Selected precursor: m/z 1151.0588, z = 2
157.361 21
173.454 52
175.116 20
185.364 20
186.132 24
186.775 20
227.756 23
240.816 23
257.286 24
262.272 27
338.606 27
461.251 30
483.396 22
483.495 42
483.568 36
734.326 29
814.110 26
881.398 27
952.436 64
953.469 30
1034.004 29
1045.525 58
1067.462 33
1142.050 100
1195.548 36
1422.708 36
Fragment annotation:
y1+ 175.116
y4+ 461.251
y8+ 881.398
y9+ 952.436
y10+ 1067.462
y11+ 1195.548
y13+ 1422.708
y19++ 1034.004
b7-NH3+ 734.326
p-H2O++ 1142.050
Assignment: YAGTKTEQNLKDAFSGESQAR
Reliability: probable, 90%
Formula: C97H153N29O36; Monoisotopic mass: 2300.1033 Da; Error: -0.1 ppm; Matched intensity: 46%; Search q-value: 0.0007; Measured neutral mass: 2300.103 Da

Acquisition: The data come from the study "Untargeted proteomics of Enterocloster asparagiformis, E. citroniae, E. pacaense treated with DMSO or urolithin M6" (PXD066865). The sample: material: cell lysate; treatment: vehicle (DMSO); time: 4 h. Cleaved with trypsin. Acquisition was done on Orbitrap Fusion.